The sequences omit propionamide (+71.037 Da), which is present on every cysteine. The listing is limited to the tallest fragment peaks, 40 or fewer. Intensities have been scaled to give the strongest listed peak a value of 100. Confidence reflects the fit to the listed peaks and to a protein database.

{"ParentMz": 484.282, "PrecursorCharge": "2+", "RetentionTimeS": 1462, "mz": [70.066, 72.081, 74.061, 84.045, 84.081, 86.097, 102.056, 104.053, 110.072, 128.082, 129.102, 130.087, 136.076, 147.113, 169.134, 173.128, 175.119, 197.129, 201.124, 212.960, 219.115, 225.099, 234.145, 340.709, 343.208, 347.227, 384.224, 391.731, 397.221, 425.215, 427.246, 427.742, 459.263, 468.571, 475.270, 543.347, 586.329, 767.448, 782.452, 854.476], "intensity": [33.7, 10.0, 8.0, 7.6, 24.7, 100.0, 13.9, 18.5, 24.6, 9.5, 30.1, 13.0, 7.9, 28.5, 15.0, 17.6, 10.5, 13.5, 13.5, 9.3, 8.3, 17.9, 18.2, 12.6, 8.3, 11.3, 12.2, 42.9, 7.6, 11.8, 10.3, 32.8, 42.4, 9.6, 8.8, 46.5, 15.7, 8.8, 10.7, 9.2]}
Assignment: LSSHPVLSK (0.99)
Elemental formula: C43H74N12O13 | Monoisotopic mass: 966.5498 Da | Share of listed intensity explained: 69% | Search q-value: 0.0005 | Source protein: Sorting nexin-5 (SNX5, Q3ZBM5) | Location: 150-158
Marked peaks: 70.066 -> imm P, 72.081 -> imm V, 84.081 -> imm K-NH3, 86.097 -> imm L/I, 110.072 -> imm H, 129.102 -> y1-H2O, 130.087 -> y1-NH3, 147.113 -> y1, 169.134 -> internal PV-CO, 173.128 -> a2, 197.129 -> internal PV, 201.124 -> b2, 225.099 -> internal SH, 234.145 -> y2, 340.709 -> y6(2+), 347.227 -> y3, 384.224 -> y7(2+), 397.221 -> a4, 425.215 -> b4, 427.742 -> y8(2+), 475.270 -> p-H2O(2+), 543.347 -> y5, 767.448 -> y7, 854.476 -> y8

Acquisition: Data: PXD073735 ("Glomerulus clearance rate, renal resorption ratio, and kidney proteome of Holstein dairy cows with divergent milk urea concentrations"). Biological source: Bos taurus. Sample conditions: strain: German Holstein; material: kidney cortex and medulla; medium: total mixed ration, 15% crude protein. The protease used was trypsin. Acquisition was done on Q Exactive HF.